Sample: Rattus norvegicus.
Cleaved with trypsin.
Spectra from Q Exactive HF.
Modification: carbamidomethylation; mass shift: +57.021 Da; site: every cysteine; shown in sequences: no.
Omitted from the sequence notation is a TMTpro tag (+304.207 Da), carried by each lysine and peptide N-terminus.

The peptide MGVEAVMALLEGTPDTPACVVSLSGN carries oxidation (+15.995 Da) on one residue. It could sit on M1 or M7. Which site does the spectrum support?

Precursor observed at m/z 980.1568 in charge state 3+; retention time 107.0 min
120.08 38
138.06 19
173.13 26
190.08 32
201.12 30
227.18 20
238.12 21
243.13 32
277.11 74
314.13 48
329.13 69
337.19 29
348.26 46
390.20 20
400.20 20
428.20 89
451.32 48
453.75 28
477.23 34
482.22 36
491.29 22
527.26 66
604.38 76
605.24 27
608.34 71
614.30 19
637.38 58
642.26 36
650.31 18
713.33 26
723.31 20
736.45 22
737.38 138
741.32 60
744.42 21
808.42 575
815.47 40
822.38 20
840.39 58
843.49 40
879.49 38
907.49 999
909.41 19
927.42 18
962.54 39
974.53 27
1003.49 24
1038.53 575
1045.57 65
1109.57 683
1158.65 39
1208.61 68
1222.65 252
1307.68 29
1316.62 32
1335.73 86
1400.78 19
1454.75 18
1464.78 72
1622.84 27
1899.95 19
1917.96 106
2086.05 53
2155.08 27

A fit to b4 at 737.38, b5 at 808.42 and b6 at 907.49 is obtained with M1 and not with M7. The modification lies on M1, hence M(+15.99)GVEAVMALLEGTPDTPACVVSLSGN.

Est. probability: 0.99
Fragment matches: 190.08 y2 | 277.11 y3 | 390.20 y4 | 477.23 y5 | 1003.49 y10 | 1316.62 y13 | 608.34 b3 | 737.38 b4 | 808.42 b5 | 907.49 b6 | 1038.53 b7 | 1109.57 b8 | 1222.65 b9 | 1335.73 b10 | 1464.78 b11 | 1622.84 b13 | 744.42 b5-CH4SO | 843.49 b6-CH4SO | 974.53 b7-CH4SO | 1045.57 b8-CH4SO | 1158.65 b9-CH4SO | 1400.78 b11-CH4SO | 1917.96 b16-H2O | 2086.05 b18-H2O | 879.49 a6 | 173.13 int. SL-CO | 201.12 int. SL | 227.18 int. LL | 243.13 int. LE | 314.13 int. TPD | 329.13 int. PAC | 428.20 int. PACV | 482.22 int. PDTPA | 527.26 int. PACVV | 614.30 int. PACVVS | 642.26 int. PDTPAC